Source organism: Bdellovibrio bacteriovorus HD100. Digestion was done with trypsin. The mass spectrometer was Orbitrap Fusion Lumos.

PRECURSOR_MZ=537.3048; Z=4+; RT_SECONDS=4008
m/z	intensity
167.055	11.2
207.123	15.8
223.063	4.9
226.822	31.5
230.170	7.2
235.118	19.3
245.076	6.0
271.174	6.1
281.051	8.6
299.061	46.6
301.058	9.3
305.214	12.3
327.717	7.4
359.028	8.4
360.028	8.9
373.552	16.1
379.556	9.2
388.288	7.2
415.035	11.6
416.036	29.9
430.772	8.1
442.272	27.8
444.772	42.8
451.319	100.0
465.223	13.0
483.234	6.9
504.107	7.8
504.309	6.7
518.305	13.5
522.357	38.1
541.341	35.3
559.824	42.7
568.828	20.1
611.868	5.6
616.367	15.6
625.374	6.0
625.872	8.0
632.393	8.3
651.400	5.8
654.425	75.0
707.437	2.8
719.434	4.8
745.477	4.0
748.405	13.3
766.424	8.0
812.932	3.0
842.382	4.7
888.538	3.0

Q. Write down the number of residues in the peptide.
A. 13 amino acid residues.

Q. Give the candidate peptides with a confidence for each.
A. (tmtpro)-HVIPHFTIMDEAK(tmtpro)
Conf.: 99%
Alternatives: nothing close

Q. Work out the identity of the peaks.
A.
207.123,internal PH-CO
235.118,internal PH
245.076,internal DE
271.174,b(2) 2+
305.214,tag ion
327.717,b(3) 2+
379.556,b(7) 3+
442.272,b(1)
444.772,b(5) 2+
451.319,y(1)
483.234,internal PHFT
518.305,b(6) 2+
522.357,y(2)
541.341,b(2)
559.824,b(7)-H2O 2+
568.828,b(7) 2+
616.367,b(8)-H2O 2+
625.374,b(8) 2+
625.872,b(8) 2+ isotope
651.400,y(3)
654.425,b(3)
748.405,b(10) 2+
766.424,y(4)
812.932,b(11) 2+
888.538,b(5)

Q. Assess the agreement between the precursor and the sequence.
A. Error 0.0 ppm vs. calculated m/z 537.3048.

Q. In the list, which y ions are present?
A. y1, y2, y3 and y4.

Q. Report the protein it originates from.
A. Dihydrolipoamide acetyltransferase component of pyruvate dehydrogenase complex (pdhC, Q6MPR6), residues 333 to 345.

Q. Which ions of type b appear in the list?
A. b1, b2, b3, b5, b6, b7, b8, b10 and b11.